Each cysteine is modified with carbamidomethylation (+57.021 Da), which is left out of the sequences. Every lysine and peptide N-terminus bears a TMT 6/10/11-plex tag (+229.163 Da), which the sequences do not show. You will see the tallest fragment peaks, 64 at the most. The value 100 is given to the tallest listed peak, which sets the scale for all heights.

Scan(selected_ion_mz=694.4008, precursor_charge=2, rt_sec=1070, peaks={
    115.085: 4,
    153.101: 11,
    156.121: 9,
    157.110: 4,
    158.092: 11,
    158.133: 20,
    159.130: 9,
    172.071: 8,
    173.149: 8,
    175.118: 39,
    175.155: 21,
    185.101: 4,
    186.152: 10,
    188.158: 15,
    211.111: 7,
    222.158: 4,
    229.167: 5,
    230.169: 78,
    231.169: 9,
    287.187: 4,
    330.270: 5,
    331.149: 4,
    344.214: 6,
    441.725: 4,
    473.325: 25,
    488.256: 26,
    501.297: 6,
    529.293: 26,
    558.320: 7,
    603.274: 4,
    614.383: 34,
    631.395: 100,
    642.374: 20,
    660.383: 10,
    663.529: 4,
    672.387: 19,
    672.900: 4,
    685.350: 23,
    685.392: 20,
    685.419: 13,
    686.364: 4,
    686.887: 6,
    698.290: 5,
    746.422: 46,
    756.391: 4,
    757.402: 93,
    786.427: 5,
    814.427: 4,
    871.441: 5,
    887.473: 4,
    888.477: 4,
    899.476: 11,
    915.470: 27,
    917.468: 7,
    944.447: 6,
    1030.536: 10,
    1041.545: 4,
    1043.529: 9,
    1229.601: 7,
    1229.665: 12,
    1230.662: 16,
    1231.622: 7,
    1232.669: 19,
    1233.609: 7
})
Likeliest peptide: GGGQIN(deam)GTPK
Confidence in the match: high
Modifications: deamidation on N6
Calculated monoisotopic mass: 1386.7873 Da
Precursor mass error: -0.2 ppm
Explained intensity: 52%
Cleavages seen: 7 of 9
Protein: ALA-interacting subunit (HaLaN_06286, A0A699YV49)
Neutral mass: 1386.787 Da
Peak identities: [(230.169, "intact tag"), (287.187, "b1"), (344.214, "b2"), (473.325, "y2"), (501.297, "a4"), (529.293, "b4"), (614.383, "a5"), (631.395, "y4"), (642.374, "b5"), (685.392, "precursor-H2O^2"), (746.422, "y5"), (757.402, "b6"), (786.427, "a7"), (814.427, "b7"), (887.473, "a8"), (888.477, "a8 isotope"), (915.470, "b8")]

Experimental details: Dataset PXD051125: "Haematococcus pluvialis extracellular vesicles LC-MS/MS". Recorded for this sample: organism: Haematococcus pluvialis; material: extracellular vesicles from culture medium; treatment: high light (350 µmol/m2/s) and sodium acetate (45 mM) stress; extract: exosome protein extraction kit, tryptic peptides; method: TMT labelling, HPLC fractionation, LC-MS/MS. The peptides result from digestion with trypsin.